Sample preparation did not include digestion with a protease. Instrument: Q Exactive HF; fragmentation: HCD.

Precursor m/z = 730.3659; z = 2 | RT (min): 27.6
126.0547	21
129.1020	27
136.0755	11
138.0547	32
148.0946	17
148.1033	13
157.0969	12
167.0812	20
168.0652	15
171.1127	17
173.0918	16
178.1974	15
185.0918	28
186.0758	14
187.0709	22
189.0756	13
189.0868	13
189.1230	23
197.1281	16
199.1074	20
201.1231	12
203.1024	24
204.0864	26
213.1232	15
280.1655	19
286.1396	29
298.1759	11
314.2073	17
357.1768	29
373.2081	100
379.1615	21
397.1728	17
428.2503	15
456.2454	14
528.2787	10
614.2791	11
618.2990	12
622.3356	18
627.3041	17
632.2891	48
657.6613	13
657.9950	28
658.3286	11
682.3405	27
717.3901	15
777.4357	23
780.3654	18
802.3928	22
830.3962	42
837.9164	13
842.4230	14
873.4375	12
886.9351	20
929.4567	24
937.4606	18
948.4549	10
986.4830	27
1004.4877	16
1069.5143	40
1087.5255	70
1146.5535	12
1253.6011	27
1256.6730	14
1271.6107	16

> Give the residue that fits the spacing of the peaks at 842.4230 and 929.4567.
Subtraction gives 87.0337, which matches the residue mass of serine (S) (87.0320).

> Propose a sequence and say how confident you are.
GEVAVKEESGTPSLG 0.99

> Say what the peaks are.
- y2, 189.1230
- y4, 373.2081
- y10, 1004.4877
- b2, 187.0709
- b3, 286.1396
- b4, 357.1768
- b5, 456.2454
- b8, 842.4230
- b9, 929.4567
- b10, 986.4830
- b11, 1087.5255
- b13, 1271.6107
- y2-H2O, 171.1127
- b11-H2O, 1069.5143
- b13-H2O, 1253.6011
- b13-H2O++, 627.3041
- a5, 428.2503
- internal PSL-H2O, 280.1655
- internal PSL, 298.1759

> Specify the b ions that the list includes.
b2, b3, b4, b5, b8, b9, b10, b11 and b13.

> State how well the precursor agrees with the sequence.
Theoretical m/z 730.3674; mass error -2.0 ppm.

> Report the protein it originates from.
peptidylprolyl isomerase (LOC112288710, A0A7I4A568), residues 101 to 115.

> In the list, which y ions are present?
y2, y4 and y10.